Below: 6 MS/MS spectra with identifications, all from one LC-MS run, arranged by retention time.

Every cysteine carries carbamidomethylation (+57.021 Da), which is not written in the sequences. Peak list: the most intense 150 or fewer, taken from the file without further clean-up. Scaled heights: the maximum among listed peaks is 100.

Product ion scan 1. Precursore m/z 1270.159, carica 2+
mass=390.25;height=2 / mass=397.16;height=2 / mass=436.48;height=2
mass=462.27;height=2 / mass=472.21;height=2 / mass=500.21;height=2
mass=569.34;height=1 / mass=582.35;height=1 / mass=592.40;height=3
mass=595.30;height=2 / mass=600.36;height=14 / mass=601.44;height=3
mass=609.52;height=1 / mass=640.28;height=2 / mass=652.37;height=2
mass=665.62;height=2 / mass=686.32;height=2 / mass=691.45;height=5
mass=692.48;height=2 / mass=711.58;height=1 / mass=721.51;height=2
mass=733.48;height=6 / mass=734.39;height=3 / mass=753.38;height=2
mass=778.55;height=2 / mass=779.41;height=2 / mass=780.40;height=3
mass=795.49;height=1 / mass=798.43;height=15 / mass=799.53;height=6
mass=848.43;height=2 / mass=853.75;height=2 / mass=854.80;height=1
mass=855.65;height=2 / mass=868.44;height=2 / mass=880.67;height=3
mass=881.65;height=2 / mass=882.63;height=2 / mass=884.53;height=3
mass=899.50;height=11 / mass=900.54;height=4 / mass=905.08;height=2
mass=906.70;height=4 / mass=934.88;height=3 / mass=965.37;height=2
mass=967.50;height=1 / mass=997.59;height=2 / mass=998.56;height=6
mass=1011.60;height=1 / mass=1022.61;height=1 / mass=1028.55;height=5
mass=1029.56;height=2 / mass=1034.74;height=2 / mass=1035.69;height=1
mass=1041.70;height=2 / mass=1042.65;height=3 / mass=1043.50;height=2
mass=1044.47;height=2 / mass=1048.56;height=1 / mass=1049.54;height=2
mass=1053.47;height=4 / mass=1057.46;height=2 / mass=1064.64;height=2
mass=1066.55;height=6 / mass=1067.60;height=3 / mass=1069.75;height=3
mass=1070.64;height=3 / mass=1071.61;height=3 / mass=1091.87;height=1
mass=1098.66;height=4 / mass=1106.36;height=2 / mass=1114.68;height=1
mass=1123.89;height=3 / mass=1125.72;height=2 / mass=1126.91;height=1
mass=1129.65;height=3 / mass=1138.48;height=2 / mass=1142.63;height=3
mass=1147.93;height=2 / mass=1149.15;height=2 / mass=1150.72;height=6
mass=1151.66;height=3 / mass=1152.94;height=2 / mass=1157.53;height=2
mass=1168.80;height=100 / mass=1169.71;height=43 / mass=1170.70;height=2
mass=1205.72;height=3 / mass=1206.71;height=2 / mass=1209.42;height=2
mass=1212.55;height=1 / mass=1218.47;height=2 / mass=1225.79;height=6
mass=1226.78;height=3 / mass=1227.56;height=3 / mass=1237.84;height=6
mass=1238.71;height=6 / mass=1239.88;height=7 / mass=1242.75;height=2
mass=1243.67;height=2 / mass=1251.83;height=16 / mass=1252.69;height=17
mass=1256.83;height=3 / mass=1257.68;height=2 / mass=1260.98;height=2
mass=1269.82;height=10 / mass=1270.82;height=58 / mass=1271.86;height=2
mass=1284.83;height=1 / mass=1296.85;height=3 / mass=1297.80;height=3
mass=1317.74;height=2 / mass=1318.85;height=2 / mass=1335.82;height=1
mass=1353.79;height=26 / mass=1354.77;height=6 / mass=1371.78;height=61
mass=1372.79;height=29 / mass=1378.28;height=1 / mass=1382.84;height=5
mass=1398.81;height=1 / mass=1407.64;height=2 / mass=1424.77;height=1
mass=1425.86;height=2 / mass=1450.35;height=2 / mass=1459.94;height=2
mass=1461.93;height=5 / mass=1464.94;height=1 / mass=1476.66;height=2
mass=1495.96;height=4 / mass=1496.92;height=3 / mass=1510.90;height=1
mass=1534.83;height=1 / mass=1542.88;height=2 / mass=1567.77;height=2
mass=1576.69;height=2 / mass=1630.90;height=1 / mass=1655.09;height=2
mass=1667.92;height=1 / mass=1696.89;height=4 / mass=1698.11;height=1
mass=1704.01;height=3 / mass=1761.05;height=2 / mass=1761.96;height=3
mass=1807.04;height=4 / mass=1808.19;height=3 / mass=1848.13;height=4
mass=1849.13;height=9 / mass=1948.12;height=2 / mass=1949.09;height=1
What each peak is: y_12 at 1168.80 | b_13 at 1371.78 | y_12 isotope at 1169.71 | b_13 isotope at 1372.79 | b_13-H2O at 1353.79 | y_18 2+ at 899.50 | y_12-H2O at 1150.72 | y_7 at 733.48 | y_14 at 1382.84 | b_18 at 1807.04 | y_22 2+ at 1098.66 | y_17 at 1696.89 | b_12 at 1256.83 | a_11 at 1129.65 | y_24 2+ at 1205.72 | b_18 isotope at 1808.19 | y_7 isotope at 734.39 | b_12 isotope at 1257.68 | y_4 at 436.48
Assignment: ELTPTEATGEKVDPPAGLPTVSMAK
Conf.: 99%
Molecular formula: C110H183N27O39S | Calculated mass: 2538.2887 Da | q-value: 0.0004

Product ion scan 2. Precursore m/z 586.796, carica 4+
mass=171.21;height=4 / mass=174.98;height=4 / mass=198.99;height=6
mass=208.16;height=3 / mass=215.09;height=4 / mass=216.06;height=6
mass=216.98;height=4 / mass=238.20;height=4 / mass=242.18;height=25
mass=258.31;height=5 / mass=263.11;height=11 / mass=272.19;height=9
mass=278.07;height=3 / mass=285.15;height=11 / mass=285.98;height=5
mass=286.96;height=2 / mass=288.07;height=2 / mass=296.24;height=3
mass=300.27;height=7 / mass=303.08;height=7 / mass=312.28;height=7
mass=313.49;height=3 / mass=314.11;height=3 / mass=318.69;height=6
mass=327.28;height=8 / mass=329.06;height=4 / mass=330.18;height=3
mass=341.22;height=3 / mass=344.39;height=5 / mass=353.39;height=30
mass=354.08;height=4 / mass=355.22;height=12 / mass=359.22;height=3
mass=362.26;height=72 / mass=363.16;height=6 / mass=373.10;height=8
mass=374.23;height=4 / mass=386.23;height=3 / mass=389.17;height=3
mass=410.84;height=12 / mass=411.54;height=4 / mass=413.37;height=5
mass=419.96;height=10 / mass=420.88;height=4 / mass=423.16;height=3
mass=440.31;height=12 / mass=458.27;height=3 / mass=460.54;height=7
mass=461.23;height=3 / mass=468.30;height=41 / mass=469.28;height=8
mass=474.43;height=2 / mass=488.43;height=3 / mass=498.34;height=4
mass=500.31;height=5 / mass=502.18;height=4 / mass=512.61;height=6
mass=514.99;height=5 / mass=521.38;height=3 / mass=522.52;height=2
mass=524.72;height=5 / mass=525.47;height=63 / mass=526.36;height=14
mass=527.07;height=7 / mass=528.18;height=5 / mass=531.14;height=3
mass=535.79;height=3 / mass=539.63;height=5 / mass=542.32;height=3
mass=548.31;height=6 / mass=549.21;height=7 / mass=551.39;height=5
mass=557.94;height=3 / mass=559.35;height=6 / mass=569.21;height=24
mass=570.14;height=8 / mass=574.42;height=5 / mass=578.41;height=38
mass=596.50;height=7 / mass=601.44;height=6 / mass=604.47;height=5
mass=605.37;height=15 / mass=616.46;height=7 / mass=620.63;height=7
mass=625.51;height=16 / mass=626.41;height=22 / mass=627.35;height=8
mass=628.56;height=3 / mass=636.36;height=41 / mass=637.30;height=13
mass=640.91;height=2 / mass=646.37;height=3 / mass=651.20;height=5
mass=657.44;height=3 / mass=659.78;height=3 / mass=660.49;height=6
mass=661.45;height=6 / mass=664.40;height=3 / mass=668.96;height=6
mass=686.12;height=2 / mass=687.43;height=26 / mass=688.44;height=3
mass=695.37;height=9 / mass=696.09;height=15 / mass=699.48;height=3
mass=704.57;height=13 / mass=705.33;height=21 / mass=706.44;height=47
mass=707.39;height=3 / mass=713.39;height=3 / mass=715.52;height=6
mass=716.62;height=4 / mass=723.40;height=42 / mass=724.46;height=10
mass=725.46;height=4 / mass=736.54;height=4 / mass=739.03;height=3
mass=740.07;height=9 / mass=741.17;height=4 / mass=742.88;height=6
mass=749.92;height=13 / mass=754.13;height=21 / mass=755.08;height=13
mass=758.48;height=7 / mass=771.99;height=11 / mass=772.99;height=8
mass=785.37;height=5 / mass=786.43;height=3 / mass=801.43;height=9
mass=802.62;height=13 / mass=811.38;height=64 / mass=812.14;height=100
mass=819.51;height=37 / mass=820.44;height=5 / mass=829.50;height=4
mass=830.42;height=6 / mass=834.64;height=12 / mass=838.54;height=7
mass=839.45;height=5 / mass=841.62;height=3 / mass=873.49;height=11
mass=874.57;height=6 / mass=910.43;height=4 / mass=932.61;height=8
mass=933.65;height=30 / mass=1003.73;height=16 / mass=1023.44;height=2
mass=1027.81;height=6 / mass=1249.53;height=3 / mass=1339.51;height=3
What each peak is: y_7 2+ at 362.26 | b_15 2+ or b_7-H2O at 811.38 | y_5 at 525.47 | y_7-NH3 at 706.44 | y_7 at 723.40 | y_4 at 468.30 | b_5 at 687.43 | y_6 at 626.41 | b_14 2+ at 754.13 | b_11 2+ at 625.51 | y_5 isotope at 526.36 | b_15-H2O 2+ at 802.62 | b_13 2+ at 704.57 | y_5 2+ at 263.11 | b_2 at 285.15 | y_8 2+ at 419.96 | y_7 isotope at 724.46 | a_7 at 801.43 | b_13-H2O 2+ at 695.37 | y_6 isotope at 627.35 | y_8 at 838.54 | y_2 at 312.28 | y_8 isotope at 839.45 | b_3 at 386.23 | b_5 isotope at 688.44 | y_7-NH3 isotope at 707.39 | b_9 at 1023.44
Assignment: HFTWDAAGHLISAVDPTGGVHR
Conf.: 99%
Molecular formula: C105H154N32O30 | Calculated mass: 2343.1509 Da | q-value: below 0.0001 | Protein: Protein RhsD (H641_09733, U1ETF4) | Species: Cutibacterium granulosum

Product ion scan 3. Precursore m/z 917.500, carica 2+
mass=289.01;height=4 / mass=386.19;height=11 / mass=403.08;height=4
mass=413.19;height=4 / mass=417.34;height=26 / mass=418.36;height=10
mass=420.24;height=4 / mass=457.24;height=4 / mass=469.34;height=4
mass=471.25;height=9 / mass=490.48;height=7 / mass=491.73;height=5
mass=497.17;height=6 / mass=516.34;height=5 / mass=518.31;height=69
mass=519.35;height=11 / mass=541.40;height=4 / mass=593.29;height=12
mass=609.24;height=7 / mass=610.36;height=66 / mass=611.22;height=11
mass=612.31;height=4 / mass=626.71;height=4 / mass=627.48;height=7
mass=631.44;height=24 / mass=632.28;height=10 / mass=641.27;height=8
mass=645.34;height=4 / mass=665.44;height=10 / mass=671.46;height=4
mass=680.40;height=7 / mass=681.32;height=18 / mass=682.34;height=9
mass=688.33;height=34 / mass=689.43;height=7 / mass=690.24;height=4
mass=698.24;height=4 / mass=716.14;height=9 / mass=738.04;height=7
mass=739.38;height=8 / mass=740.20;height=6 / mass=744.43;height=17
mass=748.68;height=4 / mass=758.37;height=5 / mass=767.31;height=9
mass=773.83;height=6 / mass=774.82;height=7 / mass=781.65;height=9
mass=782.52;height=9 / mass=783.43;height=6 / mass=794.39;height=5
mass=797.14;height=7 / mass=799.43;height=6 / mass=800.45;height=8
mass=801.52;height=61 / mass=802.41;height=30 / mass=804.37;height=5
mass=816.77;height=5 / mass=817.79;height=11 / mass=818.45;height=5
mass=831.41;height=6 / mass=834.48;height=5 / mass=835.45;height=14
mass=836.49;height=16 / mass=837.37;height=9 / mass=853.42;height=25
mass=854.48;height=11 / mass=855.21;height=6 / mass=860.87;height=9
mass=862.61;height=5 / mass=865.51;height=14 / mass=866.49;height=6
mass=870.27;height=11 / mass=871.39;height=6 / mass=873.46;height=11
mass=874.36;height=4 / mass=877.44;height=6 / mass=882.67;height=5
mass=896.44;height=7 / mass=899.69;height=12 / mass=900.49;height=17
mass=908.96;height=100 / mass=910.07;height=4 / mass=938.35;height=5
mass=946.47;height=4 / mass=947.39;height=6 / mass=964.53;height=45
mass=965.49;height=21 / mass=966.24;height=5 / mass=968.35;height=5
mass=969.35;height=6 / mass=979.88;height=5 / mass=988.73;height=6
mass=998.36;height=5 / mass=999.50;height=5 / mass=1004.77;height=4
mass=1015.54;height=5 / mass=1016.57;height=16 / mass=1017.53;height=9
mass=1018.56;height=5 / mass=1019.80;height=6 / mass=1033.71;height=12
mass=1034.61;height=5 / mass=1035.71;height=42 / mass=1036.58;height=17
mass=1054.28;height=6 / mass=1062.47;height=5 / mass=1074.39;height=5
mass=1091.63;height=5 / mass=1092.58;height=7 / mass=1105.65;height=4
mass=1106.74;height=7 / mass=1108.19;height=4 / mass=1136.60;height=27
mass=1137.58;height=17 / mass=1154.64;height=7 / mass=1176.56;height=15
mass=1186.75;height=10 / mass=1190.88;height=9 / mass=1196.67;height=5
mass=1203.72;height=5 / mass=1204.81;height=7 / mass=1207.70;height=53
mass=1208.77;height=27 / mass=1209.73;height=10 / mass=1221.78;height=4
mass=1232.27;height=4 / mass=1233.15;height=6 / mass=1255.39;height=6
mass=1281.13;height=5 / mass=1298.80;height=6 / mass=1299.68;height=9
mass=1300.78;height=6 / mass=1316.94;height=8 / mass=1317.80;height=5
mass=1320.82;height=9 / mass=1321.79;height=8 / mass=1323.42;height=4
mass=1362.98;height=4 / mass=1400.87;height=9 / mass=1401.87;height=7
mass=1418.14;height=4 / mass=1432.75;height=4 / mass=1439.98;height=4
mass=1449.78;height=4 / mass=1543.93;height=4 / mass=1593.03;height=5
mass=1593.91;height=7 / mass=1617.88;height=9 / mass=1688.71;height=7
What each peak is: parent-H2O 2+ at 908.96 | y_5 at 518.31 | b_6-NH3 at 610.36 | y_8 at 801.52 | y_12 at 1207.70 | y_9 at 964.53 | y_10 at 1035.71 | y_8 isotope at 802.41 | y_12 isotope at 1208.77 | y_11 at 1136.60 | y_4 at 417.34 | b_9-NH3 or y_17 2+ at 853.42 | y_6 at 631.44 | y_9 isotope at 965.49 | b_7-NH3 at 681.32 | y_7 at 744.43 | y_10 isotope at 1036.58 | y_11 isotope at 1137.58 | b_10-NH3 at 1016.57 | b_10 at 1033.71 | b_6-NH3 isotope at 611.22 | y_5 isotope at 519.35 | b_12-NH3 at 1186.75 | y_6 isotope at 632.28 | y_4 isotope at 418.36 | b_13-NH3 at 1299.68 | b_10-NH3 isotope at 1017.53 | y_13 at 1320.82 | b_14-NH3 at 1400.87 | b_7-NH3 isotope at 682.34 | y_13 isotope at 1321.79 | b_7-H2O at 680.40 | b_6 at 627.48 | b_14-NH3 isotope at 1401.87 | b_13-NH3 isotope at 1300.78 | b_13-H2O at 1298.80 | b_8 at 799.43 | b_12 at 1203.72 | b_10 isotope at 1034.61 | b_10-H2O at 1015.54 | y_9-H2O at 946.47
Assignment: QITGNLATAYGLITGANR
Conf.: 99%
Molecular formula: C79H132N24O26 | Calculated mass: 1832.9745 Da | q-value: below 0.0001

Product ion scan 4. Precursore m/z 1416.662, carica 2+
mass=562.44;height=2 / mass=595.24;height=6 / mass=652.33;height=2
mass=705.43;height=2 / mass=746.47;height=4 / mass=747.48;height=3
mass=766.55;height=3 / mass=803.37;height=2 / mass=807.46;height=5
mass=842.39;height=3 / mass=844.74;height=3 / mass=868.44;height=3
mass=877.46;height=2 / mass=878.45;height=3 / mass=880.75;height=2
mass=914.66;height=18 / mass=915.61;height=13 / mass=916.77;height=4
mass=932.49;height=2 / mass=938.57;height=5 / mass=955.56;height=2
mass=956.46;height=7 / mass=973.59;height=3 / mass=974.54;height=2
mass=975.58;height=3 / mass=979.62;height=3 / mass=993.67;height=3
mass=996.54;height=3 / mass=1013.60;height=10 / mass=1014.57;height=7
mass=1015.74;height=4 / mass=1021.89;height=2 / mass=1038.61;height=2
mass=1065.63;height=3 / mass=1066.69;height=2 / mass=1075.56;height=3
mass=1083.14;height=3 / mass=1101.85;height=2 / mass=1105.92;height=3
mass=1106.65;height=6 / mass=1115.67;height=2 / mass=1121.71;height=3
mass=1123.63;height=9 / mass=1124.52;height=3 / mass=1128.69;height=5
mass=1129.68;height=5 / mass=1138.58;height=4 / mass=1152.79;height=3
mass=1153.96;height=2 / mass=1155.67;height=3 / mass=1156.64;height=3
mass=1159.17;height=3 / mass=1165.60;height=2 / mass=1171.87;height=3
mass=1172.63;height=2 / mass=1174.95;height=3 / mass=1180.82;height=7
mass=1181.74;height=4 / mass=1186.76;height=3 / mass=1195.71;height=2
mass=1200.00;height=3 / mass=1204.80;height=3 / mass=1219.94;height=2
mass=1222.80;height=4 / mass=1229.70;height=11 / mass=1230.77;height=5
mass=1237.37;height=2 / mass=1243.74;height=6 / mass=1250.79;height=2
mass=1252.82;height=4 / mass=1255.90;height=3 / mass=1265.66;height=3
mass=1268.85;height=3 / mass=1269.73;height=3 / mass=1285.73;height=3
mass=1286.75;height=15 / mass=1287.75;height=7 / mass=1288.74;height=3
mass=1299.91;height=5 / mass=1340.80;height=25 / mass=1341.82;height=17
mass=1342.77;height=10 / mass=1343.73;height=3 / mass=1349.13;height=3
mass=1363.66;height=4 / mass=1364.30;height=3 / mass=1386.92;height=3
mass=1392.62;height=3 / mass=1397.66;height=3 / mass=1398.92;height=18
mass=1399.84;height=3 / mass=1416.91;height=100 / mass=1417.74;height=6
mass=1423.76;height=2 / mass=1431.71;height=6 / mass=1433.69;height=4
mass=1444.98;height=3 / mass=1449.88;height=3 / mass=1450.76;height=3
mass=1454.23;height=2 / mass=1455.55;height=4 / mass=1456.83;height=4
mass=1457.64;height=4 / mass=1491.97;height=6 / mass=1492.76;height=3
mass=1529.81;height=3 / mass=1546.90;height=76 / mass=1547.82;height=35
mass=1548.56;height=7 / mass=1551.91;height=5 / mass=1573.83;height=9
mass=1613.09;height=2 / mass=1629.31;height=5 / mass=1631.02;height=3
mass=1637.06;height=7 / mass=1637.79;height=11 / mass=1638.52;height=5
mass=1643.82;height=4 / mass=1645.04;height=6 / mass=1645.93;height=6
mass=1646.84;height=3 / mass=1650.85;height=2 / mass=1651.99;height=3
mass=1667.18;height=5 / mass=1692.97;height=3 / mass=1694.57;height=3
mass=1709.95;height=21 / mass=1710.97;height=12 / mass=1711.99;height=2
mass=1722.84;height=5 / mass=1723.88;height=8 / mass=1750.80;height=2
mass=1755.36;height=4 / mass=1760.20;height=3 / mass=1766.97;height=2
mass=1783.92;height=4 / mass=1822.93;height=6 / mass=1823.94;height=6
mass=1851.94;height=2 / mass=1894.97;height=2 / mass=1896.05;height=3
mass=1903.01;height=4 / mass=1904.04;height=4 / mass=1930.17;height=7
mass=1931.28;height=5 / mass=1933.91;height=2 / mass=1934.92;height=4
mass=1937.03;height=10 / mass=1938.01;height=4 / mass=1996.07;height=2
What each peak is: y_13 at 1546.90 | y_13 isotope at 1547.82 | y_14 at 1709.95 | y_11 or b_11 at 1286.75 | y_14 isotope at 1710.97 | y_10 at 1229.70 | y_16 at 1937.03 | b_18 2+ at 1013.60 | b_10 at 1123.63 | y_15 at 1822.93 | b_10-NH3 at 1106.65 | y_15 isotope at 1823.94 | y_6 at 807.46 | y_7 at 938.57 | y_10 isotope at 1230.77 | y_16 isotope at 1938.01 | y_8 at 1075.56 | b_10 isotope at 1124.52 | b_8-H2O at 878.45 | y_12 isotope at 1450.76 | y_12 at 1449.88 | b_17 isotope at 1896.05 | y_9-NH3 at 1115.67 | b_6 at 652.33 | b_17 at 1894.97
Assignment: GATCYVIMNLYPYGPGHMLVCPYR
Conf.: 90%
Molecular formula: C128H190N32O33S4 | Calculated mass: 2831.3056 Da | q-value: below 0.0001 | Protein: HIT family hydrolase (L860_04650, A0A9X5LUA3) | Species: Cutibacterium granulosum

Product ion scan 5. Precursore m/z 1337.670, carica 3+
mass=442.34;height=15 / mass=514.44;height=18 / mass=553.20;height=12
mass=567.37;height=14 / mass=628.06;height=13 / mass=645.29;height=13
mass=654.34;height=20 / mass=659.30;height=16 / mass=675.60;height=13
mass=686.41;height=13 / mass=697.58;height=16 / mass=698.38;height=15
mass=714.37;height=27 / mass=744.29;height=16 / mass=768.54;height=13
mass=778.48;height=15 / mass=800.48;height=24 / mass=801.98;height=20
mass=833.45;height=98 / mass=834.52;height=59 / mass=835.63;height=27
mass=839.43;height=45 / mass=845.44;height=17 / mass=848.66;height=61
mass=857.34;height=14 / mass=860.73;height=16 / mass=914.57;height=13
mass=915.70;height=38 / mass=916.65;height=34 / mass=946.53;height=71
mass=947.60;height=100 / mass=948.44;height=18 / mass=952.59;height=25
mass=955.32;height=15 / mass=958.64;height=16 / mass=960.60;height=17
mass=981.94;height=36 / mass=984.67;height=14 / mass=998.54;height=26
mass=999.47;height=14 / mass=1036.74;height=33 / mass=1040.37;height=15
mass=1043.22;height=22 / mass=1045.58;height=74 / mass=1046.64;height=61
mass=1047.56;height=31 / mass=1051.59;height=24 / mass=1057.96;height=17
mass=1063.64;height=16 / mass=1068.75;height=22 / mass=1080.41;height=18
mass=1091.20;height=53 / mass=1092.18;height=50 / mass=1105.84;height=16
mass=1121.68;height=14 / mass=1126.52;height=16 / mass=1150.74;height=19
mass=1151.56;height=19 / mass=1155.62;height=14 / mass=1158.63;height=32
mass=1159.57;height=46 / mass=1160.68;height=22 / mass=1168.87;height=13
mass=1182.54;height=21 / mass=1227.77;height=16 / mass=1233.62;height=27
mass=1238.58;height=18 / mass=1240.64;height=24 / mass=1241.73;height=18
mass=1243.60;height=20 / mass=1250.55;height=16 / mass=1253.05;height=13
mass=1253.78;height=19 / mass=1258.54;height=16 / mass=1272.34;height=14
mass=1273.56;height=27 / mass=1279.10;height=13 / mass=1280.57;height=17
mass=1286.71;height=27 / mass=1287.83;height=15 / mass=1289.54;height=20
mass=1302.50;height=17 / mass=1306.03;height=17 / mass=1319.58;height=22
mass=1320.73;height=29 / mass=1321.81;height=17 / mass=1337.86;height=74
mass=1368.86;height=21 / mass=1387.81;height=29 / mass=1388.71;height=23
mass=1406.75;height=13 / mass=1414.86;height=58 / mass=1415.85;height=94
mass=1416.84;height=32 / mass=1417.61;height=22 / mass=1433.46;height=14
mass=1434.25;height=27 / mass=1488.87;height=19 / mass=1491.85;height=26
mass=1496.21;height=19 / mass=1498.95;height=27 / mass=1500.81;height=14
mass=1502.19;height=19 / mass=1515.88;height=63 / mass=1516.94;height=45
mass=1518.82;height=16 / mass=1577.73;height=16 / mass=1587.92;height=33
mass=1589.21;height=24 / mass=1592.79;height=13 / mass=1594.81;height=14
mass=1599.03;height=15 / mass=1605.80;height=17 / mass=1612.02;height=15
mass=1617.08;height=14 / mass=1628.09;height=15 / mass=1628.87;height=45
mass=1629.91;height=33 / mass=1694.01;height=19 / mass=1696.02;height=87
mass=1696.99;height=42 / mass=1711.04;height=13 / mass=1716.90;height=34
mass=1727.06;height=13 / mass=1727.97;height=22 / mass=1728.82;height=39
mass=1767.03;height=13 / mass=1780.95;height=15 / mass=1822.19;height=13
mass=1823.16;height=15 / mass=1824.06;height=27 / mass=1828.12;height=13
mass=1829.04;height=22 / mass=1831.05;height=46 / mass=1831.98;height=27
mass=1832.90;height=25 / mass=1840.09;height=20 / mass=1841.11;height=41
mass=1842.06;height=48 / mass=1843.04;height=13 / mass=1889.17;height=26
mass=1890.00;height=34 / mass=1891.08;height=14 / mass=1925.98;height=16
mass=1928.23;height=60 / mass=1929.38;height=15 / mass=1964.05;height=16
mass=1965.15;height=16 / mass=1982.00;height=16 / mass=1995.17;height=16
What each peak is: y_15 at 1696.02 | y_15 2+ at 848.66 | y_7 at 839.43 | y_15 isotope at 1696.99 | y_18 2+ at 981.94 | b_22 2+ at 1158.63 | b_12 at 1320.73 | b_11 at 1233.62 | y_8 at 952.59 | y_9 at 1051.59 | y_10 at 1182.54 | y_11 at 1253.78 | b_14 at 1488.87 | b_12 isotope at 1321.81 | b_6-H2O at 645.29 | y_6 at 768.54 | y_16 at 1767.03
Assignment: ITEFATAIRDDSPAYQGPDPVAPPTFAMVIAAHAWQR
Conf.: 90%
Molecular formula: C182H272N48O53S | Calculated mass: 4009.9785 Da | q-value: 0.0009 | Protein: UPF0336 protein H641_09305 (H641_09305, U1ETZ8) | Species: Cutibacterium granulosum

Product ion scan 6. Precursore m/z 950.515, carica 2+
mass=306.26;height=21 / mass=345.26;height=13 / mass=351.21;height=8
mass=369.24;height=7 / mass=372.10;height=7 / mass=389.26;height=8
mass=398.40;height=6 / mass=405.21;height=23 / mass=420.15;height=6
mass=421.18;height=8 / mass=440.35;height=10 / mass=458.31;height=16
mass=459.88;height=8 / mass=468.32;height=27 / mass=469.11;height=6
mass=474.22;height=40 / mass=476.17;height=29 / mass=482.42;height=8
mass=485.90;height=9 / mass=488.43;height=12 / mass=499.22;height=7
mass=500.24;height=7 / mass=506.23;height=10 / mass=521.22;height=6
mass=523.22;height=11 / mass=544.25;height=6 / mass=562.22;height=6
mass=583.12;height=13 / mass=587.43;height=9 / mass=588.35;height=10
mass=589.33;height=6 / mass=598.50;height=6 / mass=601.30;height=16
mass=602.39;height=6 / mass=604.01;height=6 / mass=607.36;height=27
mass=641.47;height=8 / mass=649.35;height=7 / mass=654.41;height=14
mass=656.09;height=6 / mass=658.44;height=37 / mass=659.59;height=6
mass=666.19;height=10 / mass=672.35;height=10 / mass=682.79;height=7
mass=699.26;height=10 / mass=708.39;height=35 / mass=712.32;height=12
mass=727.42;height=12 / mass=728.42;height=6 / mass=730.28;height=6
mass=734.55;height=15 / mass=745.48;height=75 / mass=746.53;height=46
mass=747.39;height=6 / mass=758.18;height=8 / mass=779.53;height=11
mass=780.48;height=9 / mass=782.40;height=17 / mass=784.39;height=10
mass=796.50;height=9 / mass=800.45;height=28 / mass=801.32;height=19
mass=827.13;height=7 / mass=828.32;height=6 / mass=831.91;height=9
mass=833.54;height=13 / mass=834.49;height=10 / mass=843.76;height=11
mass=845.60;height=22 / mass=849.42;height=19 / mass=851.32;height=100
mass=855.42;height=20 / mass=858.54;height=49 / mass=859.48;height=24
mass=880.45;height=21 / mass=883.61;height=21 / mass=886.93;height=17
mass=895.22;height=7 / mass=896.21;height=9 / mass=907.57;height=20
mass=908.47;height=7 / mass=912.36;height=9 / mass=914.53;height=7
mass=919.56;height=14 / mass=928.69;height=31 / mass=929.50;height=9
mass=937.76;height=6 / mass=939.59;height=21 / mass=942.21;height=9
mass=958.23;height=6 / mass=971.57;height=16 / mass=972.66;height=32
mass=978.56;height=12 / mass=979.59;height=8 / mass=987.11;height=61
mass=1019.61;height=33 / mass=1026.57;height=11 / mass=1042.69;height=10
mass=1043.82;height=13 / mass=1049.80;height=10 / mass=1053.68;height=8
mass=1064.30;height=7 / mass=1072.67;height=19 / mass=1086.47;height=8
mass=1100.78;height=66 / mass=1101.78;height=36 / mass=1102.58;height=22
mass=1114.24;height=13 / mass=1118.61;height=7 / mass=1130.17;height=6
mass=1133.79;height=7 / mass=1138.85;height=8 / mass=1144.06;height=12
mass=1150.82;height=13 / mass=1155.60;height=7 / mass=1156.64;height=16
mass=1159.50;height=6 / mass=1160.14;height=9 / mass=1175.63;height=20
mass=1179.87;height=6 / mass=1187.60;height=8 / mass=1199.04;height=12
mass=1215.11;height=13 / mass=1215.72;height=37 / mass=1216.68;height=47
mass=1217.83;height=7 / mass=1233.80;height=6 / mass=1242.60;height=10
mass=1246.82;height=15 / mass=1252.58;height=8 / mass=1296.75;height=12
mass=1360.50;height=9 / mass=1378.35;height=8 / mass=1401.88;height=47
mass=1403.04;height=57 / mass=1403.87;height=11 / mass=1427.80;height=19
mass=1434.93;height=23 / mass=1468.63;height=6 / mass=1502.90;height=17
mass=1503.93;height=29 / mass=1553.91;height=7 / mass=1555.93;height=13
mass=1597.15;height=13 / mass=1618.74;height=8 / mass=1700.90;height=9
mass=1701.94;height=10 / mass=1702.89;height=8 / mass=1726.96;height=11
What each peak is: y_15 2+ at 851.32 | y_7 at 745.48 | y_10 at 1100.78 | y_8 at 858.54 | y_12 at 1401.88 | y_7 isotope at 746.53 | y_4 at 474.22 | y_11 at 1215.72 | y_6 at 658.44 | y_10 isotope at 1101.78 | b_7 at 800.45 | y_8 isotope at 859.48 | b_7-H2O at 782.40 | y_13 at 1502.90 | y_9 at 971.57 | b_14 at 1555.93 | y_3 at 345.26 | b_12-NH3 at 1296.75 | y_7-H2O at 727.42 | b_11 at 1242.60 | b_9 at 1042.69 | y_15 isotope at 1701.94 | y_5 at 587.43 | y_15 at 1700.90 | b_5 at 499.22 | b_10 at 1155.60 | y_6 isotope at 659.59 | b_4 at 398.40
Assignment: KAPTTWDELLSAIEAVR
Conf.: 99%
Molecular formula: C85H138N22O27 | Calculated mass: 1899.0102 Da | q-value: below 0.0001

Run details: The sample material stems from Cutibacterium granulosum DSM 20700. Cleaved with trypsin. Mass spectrometer: Orbitrap Fusion Lumos. Fragmentation method: CID. MS2 resolution: low (0.5 m/z tolerance).